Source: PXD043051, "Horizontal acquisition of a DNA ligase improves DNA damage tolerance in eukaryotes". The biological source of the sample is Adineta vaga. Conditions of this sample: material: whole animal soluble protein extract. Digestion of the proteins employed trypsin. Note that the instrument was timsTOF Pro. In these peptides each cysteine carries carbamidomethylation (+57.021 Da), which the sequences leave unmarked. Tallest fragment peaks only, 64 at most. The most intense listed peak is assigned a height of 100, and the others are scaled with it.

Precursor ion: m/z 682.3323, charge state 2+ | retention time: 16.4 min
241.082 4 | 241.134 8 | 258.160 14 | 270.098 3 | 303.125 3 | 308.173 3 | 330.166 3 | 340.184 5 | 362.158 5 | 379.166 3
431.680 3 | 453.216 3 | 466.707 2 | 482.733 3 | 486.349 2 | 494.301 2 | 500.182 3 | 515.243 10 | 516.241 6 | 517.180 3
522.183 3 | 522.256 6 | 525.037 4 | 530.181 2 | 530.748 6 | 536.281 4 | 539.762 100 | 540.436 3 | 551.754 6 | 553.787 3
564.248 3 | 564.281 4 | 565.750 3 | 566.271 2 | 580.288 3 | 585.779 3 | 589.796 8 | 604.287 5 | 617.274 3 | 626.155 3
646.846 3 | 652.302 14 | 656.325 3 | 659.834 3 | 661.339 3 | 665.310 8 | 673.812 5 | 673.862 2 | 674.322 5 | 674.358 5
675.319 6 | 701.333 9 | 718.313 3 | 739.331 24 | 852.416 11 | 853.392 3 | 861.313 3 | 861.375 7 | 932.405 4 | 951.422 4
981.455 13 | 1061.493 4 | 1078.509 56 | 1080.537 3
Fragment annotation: 515.243 (y4), 652.302 (y5), 739.331 (y6), 852.416 (y7), 981.455 (y8), 1078.509 (y9), 539.762 (y9++), 1061.493 (y9-NH3), 530.748 (y9-H2O++), 580.288 (y10-H2O++), 258.160 (a2), 673.812 (precursor-NH3++), 330.166 (internal-EIS), 362.158 (internal-SHH), 564.281 (internal-PEISH), 701.333 (internal-PEISHH)
Candidates:
  WVPEISHHCAK (0.99)
Modified residues: only the fixed ones
Chemical formula: C61H90N18O16S
Monoisotopic mass: 1362.6503 Da
Precursor error: -0.2 ppm
Intensity explained: 61%
Cleavages seen: 6 of 10
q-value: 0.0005
Precursor neutral mass: 1362.650 Da
Stretches of unproven order: W1-V2, H8-K11